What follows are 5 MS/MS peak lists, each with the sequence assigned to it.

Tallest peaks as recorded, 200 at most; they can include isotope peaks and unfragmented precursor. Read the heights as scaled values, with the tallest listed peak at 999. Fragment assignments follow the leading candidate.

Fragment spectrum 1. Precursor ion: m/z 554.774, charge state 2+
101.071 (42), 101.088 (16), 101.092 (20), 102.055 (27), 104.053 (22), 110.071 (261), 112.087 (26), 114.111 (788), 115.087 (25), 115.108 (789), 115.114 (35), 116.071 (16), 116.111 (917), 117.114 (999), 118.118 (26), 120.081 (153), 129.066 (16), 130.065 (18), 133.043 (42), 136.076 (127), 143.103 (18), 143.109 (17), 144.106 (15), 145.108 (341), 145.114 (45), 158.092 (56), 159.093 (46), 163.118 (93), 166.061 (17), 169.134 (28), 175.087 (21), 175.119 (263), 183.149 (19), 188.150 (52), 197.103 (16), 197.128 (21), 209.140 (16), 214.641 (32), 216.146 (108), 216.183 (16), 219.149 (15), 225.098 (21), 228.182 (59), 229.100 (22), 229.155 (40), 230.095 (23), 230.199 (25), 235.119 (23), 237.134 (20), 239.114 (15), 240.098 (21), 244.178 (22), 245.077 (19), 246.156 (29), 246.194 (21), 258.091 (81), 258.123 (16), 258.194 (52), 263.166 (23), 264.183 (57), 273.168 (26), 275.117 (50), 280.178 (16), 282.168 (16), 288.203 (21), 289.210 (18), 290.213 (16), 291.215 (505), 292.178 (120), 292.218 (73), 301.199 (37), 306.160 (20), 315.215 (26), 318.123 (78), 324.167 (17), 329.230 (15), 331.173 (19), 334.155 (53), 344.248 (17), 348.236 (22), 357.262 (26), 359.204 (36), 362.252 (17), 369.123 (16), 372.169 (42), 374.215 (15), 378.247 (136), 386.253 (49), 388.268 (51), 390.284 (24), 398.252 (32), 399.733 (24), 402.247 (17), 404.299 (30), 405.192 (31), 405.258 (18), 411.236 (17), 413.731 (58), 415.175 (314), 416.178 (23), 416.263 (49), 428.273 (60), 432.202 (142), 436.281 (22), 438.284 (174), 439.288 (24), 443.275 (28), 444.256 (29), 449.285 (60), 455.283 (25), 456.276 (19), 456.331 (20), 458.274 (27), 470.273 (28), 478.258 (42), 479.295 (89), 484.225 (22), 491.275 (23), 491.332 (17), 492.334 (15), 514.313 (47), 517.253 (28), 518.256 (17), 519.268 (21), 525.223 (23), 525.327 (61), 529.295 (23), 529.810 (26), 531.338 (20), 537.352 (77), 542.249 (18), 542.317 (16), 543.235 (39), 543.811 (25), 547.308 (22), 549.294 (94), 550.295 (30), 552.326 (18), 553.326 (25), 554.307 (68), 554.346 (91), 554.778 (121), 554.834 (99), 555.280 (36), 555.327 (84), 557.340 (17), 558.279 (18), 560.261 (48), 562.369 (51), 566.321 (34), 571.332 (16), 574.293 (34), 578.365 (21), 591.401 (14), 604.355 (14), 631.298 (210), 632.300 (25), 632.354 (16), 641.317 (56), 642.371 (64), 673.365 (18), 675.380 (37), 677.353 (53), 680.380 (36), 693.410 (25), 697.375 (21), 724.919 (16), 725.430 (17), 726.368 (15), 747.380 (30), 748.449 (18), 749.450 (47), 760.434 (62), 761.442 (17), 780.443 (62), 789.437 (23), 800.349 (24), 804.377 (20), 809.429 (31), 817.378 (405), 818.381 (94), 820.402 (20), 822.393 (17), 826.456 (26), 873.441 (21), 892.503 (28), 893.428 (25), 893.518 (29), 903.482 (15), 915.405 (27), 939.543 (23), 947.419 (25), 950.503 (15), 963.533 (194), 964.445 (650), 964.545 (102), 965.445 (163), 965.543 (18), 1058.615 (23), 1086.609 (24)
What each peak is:
| m/z | ion |
|---|---|
| 175.119 | y1 |
| 432.202 | y3 |
| 560.261 | y4 |
| 631.298 | y5 |
| 817.378 | y6 |
| 292.178 | b1 |
| 478.258 | b2 |
| 549.294 | b3 |
| 677.353 | b4 |
| 158.092 | y1-NH3 |
| 318.123 | y2-NH3 |
| 415.175 | y3-NH3 |
| 542.249 | y4-H2O |
| 543.235 | y4-NH3 |
| 800.349 | y6-NH3 |
| 264.183 | a1 |
| 554.778 | precursor++ |
| 101.071 | immonium Q |
| 112.087 | immonium R-NH3 |
| 120.081 | immonium F |
| 133.043 | immonium C(cam) |
| 159.093 | immonium W |
| 145.108 | tag ion |
| 114.111 | reporter |
| 115.108 | reporter |
| 115.114 | reporter |
| 116.111 | reporter |
| 117.114 | reporter |
| 118.118 | reporter M+1 |
| 416.178 | y3-NH3 M+1 |
| 550.295 | b3 M+1 |
| 555.280 | precursor++ M+1 |
| 632.300 | y5 M+1 |
| 818.381 | y6 M+1 |
Suggested sequence: (itraq4)-FWAQPC(cam)R (confidence 99%)
Modified residues: an iTRAQ 4-plex tag on the N-terminus and carbamidomethylation on C6; Calculated monoisotopic mass: 1107.5406 Da; Intensity explained: 48%; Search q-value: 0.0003; Neutral mass: 1107.533 Da

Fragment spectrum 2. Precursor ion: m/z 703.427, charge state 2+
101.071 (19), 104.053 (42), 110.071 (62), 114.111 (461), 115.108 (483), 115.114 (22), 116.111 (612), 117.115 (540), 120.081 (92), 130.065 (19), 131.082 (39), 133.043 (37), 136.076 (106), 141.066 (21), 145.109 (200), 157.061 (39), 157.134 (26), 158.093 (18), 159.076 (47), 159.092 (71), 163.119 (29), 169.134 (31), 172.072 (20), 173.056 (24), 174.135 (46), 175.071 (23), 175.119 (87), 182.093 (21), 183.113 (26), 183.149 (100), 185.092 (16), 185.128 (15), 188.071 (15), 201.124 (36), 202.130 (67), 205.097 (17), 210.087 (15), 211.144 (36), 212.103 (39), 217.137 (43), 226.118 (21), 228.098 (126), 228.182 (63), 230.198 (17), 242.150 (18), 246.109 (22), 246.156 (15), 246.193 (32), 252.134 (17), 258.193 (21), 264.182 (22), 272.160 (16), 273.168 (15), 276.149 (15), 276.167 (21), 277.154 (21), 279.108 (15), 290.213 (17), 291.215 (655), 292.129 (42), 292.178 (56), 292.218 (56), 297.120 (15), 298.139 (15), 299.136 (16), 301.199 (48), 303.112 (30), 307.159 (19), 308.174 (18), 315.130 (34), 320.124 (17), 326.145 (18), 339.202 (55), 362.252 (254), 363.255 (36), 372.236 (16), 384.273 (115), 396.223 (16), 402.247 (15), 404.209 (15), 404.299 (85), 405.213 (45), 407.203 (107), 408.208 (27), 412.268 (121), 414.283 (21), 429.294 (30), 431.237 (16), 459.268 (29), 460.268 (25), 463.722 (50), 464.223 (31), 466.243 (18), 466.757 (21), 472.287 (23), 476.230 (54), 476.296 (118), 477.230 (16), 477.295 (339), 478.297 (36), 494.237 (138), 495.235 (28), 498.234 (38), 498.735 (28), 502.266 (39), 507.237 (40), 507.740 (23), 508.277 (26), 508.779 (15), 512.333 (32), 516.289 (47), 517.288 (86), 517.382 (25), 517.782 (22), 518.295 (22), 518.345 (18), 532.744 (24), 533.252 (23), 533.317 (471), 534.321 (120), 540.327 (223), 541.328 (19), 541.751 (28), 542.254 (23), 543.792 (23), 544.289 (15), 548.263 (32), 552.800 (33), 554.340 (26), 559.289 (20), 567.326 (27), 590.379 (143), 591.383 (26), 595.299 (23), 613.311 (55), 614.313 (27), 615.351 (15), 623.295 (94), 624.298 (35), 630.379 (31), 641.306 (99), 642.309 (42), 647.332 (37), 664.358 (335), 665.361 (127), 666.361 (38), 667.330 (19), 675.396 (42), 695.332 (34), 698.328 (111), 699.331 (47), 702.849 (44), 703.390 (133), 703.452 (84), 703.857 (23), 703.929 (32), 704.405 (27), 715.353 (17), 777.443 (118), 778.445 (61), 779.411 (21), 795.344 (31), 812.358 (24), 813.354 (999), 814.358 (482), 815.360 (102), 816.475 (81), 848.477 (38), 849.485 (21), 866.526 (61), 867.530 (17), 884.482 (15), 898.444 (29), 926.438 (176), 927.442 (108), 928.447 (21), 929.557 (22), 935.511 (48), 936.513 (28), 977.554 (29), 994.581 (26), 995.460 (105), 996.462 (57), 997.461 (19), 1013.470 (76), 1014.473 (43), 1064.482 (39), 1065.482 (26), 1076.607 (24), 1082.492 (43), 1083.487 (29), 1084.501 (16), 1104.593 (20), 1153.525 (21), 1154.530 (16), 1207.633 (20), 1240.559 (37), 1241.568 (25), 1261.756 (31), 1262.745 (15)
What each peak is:
| m/z | ion |
|---|---|
| 291.215 | y1 |
| 477.295 | y2 |
| 590.379 | y3 |
| 866.526 | y5 |
| 994.581 | y6 |
| 554.340 | y7++ |
| 202.130 | b1 |
| 412.268 | b3 |
| 540.327 | b4 |
| 816.475 | b6 |
| 929.557 | b7 |
| 977.554 | y6-NH3 |
| 174.135 | a1 |
| 384.273 | a3 |
| 512.333 | a4 |
| 339.202 | PIQ internal |
| 405.213 | IQY internal |
| 502.266 | PIQY internal |
| 518.295 | IQYI internal |
| 615.351 | PIQYI internal |
| 101.071 | immonium Q |
| 136.076 | immonium Y |
| 159.092 | immonium W |
| 145.109 | tag ion |
| 114.111 | reporter |
| 115.108 | reporter |
| 115.114 | reporter |
| 116.111 | reporter |
| 117.115 | reporter |
| 292.218 | y1 M+1 |
| 478.297 | y2 M+1 |
| 541.328 | b4 M+1 |
| 591.383 | y3 M+1 |
| 867.530 | y5 M+1 |
Suggested sequence: (itraq4)-GPIQYIIWK(itraq4) (confidence 99%)
Modified residues: an iTRAQ 4-plex tag on the N-terminus and an iTRAQ 4-plex tag on K9; Calculated monoisotopic mass: 1404.8373 Da; Intensity explained: 35%; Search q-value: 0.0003; Neutral mass: 1404.839 Da

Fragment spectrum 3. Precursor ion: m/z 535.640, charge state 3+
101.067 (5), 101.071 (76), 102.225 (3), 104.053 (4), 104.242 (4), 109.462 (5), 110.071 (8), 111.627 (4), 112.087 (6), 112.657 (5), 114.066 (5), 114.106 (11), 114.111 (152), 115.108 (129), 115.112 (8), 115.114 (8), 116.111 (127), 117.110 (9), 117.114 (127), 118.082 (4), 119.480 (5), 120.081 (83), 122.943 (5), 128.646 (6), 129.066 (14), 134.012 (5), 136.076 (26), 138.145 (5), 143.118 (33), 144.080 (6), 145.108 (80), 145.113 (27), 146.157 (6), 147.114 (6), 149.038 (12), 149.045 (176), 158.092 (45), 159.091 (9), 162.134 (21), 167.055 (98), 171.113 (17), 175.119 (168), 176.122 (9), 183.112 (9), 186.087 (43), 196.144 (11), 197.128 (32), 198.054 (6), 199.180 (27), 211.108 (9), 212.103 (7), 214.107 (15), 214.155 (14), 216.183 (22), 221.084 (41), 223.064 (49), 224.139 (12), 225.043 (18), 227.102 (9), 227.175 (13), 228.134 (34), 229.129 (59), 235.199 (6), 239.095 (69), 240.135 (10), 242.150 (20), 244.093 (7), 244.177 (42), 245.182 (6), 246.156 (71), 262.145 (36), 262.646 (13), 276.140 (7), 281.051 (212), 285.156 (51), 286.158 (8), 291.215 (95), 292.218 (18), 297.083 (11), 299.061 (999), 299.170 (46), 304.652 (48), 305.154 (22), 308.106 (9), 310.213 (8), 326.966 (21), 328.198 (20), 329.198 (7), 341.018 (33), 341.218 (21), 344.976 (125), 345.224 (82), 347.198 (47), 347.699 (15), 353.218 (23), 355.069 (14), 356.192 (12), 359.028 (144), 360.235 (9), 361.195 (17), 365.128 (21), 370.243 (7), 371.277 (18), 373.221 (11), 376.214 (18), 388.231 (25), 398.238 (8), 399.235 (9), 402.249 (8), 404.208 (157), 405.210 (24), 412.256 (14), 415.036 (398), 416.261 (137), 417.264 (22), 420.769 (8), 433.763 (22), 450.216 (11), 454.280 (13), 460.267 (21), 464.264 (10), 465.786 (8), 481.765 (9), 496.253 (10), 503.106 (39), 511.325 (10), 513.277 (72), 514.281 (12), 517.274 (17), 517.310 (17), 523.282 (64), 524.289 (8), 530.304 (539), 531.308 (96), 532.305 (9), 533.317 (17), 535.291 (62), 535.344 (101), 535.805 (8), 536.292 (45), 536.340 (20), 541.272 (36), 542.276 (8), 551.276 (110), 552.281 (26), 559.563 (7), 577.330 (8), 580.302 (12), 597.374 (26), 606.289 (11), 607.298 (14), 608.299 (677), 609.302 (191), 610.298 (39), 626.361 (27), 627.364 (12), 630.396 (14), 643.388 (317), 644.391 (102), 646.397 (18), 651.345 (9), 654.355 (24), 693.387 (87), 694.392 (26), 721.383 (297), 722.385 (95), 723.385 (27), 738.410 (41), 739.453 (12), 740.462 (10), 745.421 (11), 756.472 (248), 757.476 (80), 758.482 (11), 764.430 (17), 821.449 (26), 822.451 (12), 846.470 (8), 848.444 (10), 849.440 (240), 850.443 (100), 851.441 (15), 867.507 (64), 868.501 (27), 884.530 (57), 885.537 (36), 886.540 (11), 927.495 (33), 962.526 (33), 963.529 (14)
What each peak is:
| m/z | ion |
|---|---|
| 175.119 | y1 |
| 246.156 | y2 |
| 345.224 | y3 |
| 416.261 | y4 |
| 530.304 | y5 |
| 643.388 | y6 |
| 756.472 | y7 |
| 884.530 | y8 |
| 244.177 | b1 |
| 404.208 | b2 |
| 551.276 | b3 |
| 608.299 | b4 |
| 721.383 | b5 |
| 849.440 | b6 |
| 962.526 | b7 |
| 158.092 | y1-NH3 |
| 229.129 | y2-NH3 |
| 328.198 | y3-NH3 |
| 399.235 | y4-NH3 |
| 513.277 | y5-NH3 |
| 626.361 | y6-NH3 |
| 867.507 | y8-NH3 |
| 216.183 | a1 |
| 376.214 | a2 |
| 523.282 | a3 |
| 580.302 | a4 |
| 693.387 | a5 |
| 821.449 | a6 |
| 143.118 | GI-CO internal |
| 171.113 | GI internal |
| 186.087 | NA internal |
| 199.180 | LL-CO internal |
| 214.155 | IQ-CO internal |
| 227.175 | LL internal |
| 228.134 | LN internal |
| 242.150 | IQ internal |
| 285.156 | NAV internal |
| 299.170 | GIQ internal |
| 308.106 | C(cam)F internal |
| 341.218 | LLN internal |
| 356.192 | NAVA internal |
| 365.128 | C(cam)FG internal |
| 398.238 | LNAV internal |
| 412.256 | GIQL internal |
| 101.071 | immonium Q |
| 112.087 | immonium R-NH3 |
| 120.081 | immonium F |
| 145.108 | tag ion |
| 114.106 | reporter |
| 114.111 | reporter |
| 115.108 | reporter |
| 115.112 | reporter |
| 115.114 | reporter |
| 116.111 | reporter |
| 117.110 | reporter |
| 117.114 | reporter |
| 176.122 | y1 M+1 |
| 245.182 | b1 M+1 |
| 286.158 | NAV internal M+1 |
| 329.198 | y3-NH3 M+1 |
| 405.210 | b2 M+1 |
| 417.264 | y4 M+1 |
| 514.281 | y5-NH3 M+1 |
| 524.289 | a3 M+1 |
| 531.308 | y5 M+1 |
| 552.281 | b3 M+1 |
| 609.302 | b4 M+1 |
| 627.364 | y6-NH3 M+1 |
| 644.391 | y6 M+1 |
| 694.392 | a5 M+1 |
| 722.385 | b5 M+1 |
| 723.385 | b5 M+2 |
| 757.476 | y7 M+1 |
| 758.482 | y7 M+2 |
| 822.451 | a6 M+1 |
| 850.443 | b6 M+1 |
| 851.441 | b6 M+2 |
| 885.537 | y8 M+1 |
| 886.540 | y8 M+2 |
| 963.529 | b7 M+1 |
Suggested sequence: (itraq4)-VC(cam)FGIQLLNAVAR (confidence 99%)
Modified residues: an iTRAQ 4-plex tag on the N-terminus and carbamidomethylation on C2; Calculated monoisotopic mass: 1603.8990 Da; Intensity explained: 59%; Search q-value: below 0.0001; Neutral mass: 1603.898 Da

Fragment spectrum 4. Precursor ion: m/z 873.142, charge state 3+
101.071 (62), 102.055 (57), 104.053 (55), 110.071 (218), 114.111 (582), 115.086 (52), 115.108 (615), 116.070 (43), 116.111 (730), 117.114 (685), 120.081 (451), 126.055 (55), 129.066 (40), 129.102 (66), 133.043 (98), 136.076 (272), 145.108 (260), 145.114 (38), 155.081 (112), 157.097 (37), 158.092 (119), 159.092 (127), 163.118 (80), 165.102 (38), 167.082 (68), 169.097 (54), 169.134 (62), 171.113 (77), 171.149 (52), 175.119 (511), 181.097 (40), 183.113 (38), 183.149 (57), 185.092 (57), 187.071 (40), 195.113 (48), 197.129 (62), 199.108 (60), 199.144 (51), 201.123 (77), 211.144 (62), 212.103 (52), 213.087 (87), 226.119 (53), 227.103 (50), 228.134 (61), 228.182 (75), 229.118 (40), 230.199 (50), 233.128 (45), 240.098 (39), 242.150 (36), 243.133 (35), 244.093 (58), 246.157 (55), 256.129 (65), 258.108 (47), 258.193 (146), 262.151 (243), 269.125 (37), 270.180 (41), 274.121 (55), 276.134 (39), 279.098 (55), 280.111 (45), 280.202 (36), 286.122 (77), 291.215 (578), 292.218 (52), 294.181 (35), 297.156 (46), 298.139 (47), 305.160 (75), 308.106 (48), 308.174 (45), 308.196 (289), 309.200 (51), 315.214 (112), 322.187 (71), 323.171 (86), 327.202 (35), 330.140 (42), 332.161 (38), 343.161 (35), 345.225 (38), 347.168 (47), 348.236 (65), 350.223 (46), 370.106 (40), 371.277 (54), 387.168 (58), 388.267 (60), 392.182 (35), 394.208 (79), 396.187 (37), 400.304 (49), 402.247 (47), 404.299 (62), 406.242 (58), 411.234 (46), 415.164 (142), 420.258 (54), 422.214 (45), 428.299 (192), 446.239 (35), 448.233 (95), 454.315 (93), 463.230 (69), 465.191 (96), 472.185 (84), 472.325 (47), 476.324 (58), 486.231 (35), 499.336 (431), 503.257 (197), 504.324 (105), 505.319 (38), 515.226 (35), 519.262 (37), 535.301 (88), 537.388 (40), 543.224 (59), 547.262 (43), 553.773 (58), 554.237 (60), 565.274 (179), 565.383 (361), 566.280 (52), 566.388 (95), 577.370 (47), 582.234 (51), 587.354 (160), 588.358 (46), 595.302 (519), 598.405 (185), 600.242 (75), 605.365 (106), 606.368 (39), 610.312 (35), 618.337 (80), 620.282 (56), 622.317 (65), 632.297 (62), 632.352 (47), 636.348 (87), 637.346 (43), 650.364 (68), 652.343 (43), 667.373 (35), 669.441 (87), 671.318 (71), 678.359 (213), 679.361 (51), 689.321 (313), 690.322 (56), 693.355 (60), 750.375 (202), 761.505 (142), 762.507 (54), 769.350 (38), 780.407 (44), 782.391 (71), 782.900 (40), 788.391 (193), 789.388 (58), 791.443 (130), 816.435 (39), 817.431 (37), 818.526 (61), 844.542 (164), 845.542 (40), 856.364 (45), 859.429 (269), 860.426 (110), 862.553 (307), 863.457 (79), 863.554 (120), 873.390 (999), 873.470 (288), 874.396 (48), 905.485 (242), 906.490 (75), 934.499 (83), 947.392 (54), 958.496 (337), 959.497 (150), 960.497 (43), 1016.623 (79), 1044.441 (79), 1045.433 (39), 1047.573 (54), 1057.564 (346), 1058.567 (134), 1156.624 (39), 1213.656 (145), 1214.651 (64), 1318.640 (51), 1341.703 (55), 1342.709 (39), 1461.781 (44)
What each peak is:
| m/z | ion |
|---|---|
| 175.119 | y1 |
| 347.168 | y3 |
| 446.239 | y4 |
| 503.257 | y5 |
| 632.297 | y6 |
| 689.321 | y7 |
| 788.391 | y8 |
| 859.429 | y9 |
| 958.496 | y10 |
| 1057.564 | y11 |
| 1156.624 | y12 |
| 1213.656 | y13 |
| 1341.703 | y15 |
| 258.193 | b1 |
| 565.383 | b4 |
| 761.505 | b6 |
| 862.553 | b7 |
| 1016.623 | b9 |
| 1461.781 | b14 |
| 158.092 | y1-NH3 |
| 330.140 | y3-NH3 |
| 486.231 | y5-NH3 |
| 844.542 | b7-H2O |
| 230.199 | a1 |
| 537.388 | a4 |
| 228.134 | AGV internal |
| 240.098 | EGA-H2O internal |
| 244.093 | GEG internal |
| 256.129 | TPG internal |
| 258.108 | EGA internal |
| 270.180 | VVA internal |
| 286.122 | PGM internal |
| 308.196 | PPL internal |
| 327.202 | AGVV internal |
| 343.161 | VGEG internal |
| 387.168 | TPGM internal |
| 415.164 | PGME internal |
| 472.185 | PGMEG internal |
| 543.224 | PGMEGA internal |
| 605.365 | PPLPVT internal |
| 102.055 | immonium E |
| 104.053 | immonium M |
| 145.108 | tag ion |
| 114.111 | reporter |
| 115.108 | reporter |
| 116.111 | reporter |
| 117.114 | reporter |
| 309.200 | PPL internal M+1 |
| 566.388 | b4 M+1 |
| 606.368 | PPLPVT internal M+1 |
| 690.322 | y7 M+1 |
| 762.507 | b6 M+1 |
| 789.388 | y8 M+1 |
| 845.542 | b7-H2O M+1 |
| 860.426 | y9 M+1 |
| 863.554 | b7 M+1 |
| 959.497 | y10 M+1 |
| 960.497 | y10 M+2 |
| 1058.567 | y11 M+1 |
| 1214.651 | y13 M+1 |
| 1342.709 | y15 M+1 |
Suggested sequence: (itraq4)-LPPLPVTPGMEGAGVVVAVGEGVGDR (confidence 99%)
Modified residues: an iTRAQ 4-plex tag on the N-terminus; Calculated monoisotopic mass: 2616.4067 Da; Intensity explained: 43%; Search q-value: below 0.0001; Neutral mass: 2616.404 Da

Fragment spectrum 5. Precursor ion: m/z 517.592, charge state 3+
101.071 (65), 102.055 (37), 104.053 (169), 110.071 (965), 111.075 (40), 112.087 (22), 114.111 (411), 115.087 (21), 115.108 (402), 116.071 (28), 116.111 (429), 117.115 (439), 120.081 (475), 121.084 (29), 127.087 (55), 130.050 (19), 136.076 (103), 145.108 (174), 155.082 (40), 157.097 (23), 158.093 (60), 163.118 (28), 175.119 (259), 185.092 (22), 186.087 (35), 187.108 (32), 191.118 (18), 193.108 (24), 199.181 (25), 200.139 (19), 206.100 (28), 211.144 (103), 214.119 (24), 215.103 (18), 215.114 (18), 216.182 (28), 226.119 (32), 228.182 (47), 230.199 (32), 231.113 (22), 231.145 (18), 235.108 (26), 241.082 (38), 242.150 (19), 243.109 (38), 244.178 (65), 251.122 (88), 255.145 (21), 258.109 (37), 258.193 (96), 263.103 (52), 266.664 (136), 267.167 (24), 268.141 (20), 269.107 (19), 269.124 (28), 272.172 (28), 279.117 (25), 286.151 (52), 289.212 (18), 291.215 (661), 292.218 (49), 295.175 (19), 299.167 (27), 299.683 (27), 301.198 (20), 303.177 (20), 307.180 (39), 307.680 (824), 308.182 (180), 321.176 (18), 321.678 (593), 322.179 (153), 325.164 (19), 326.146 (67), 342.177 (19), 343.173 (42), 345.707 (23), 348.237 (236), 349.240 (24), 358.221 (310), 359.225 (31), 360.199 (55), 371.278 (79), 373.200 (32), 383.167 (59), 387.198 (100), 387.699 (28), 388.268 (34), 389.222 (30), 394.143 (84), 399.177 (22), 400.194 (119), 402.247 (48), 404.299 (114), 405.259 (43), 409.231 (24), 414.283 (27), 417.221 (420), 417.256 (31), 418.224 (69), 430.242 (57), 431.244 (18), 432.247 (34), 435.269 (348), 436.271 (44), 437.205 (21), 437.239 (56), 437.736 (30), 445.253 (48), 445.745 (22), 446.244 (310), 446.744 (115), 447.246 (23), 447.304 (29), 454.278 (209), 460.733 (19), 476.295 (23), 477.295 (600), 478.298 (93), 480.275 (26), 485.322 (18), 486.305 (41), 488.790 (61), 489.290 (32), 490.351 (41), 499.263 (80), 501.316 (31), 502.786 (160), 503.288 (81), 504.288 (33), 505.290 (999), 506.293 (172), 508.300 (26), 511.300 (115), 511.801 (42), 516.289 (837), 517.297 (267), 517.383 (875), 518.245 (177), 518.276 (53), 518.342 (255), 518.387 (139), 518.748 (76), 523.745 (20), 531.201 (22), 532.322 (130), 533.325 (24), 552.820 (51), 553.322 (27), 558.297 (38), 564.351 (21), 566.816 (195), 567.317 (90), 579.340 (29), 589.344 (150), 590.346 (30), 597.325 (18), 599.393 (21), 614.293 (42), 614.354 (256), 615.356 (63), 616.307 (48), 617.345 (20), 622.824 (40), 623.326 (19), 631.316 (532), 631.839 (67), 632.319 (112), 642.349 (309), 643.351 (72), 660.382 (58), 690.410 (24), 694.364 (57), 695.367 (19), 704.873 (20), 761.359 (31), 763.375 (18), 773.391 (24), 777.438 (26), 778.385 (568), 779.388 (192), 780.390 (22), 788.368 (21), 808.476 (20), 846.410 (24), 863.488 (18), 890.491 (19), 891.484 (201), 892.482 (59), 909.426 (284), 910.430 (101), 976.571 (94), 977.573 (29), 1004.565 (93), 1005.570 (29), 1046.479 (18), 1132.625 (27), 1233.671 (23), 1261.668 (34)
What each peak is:
| m/z | ion |
|---|---|
| 175.119 | y1 |
| 303.177 | y2 |
| 360.199 | y3 |
| 417.221 | y4 |
| 631.316 | y6 |
| 778.385 | y7 |
| 909.426 | y8 |
| 1046.479 | y9 |
| 523.745 | y9++ |
| 244.178 | b1 |
| 358.221 | b2 |
| 505.290 | b3 |
| 642.349 | b4 |
| 321.678 | b4++ |
| 773.391 | b5 |
| 387.198 | b5++ |
| 460.733 | b6++ |
| 158.093 | y1-NH3 |
| 286.151 | y2-NH3 |
| 343.173 | y3-NH3 |
| 400.194 | y4-NH3 |
| 499.263 | y5-NH3 |
| 614.293 | y6-NH3 |
| 761.359 | y7-NH3 |
| 216.182 | a1 |
| 477.295 | a3 |
| 614.354 | a4 |
| 157.097 | VG internal |
| 186.087 | GQ internal |
| 187.108 | DV-CO internal |
| 214.119 | VGG internal |
| 215.103 | DV internal |
| 235.108 | FD-CO internal |
| 243.109 | GGQ internal |
| 251.122 | MF-CO internal |
| 263.103 | FD internal |
| 269.107 | HM internal |
| 279.117 | MF internal |
| 342.177 | VGGQ internal |
| 394.143 | MFD internal |
| 399.177 | NFH internal |
| 531.201 | HMFD internal |
| 101.071 | immonium Q |
| 104.053 | immonium M |
| 110.071 | immonium H |
| 112.087 | immonium R-NH3 |
| 120.081 | immonium F |
| 145.108 | tag ion |
| 114.111 | reporter |
| 115.108 | reporter |
| 116.111 | reporter |
| 117.115 | reporter |
| 111.075 | immonium H M+1 |
| 121.084 | immonium F M+1 |
| 322.179 | b4++ M+1 |
| 359.225 | b2 M+1 |
| 387.699 | b5++ M+1 |
| 418.224 | y4 M+1 |
| 478.298 | a3 M+1 |
| 506.293 | b3 M+1 |
| 615.356 | a4 M+1 |
| 632.319 | y6 M+1 |
| 643.351 | b4 M+1 |
| 779.388 | y7 M+1 |
| 780.390 | y7 M+2 |
| 910.430 | y8 M+1 |
Suggested sequence: (itraq4)-VNFHMFDVGGQR (confidence 99%)
Modified residues: an iTRAQ 4-plex tag on the N-terminus; Calculated monoisotopic mass: 1549.7582 Da; Intensity explained: 51%; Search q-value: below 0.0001; Neutral mass: 1549.754 Da

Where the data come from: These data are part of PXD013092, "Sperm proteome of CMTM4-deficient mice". The sample was taken from Mus musculus. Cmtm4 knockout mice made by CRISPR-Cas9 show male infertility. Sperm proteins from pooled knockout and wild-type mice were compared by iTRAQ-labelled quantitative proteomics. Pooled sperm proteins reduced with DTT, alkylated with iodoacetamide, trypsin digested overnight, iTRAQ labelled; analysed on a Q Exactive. Experimental condition: material: sperm; itraq mix: Cmtm4 knockout and wild type. enzyme=trypsin. Instrument of acquisition: Q Exactive.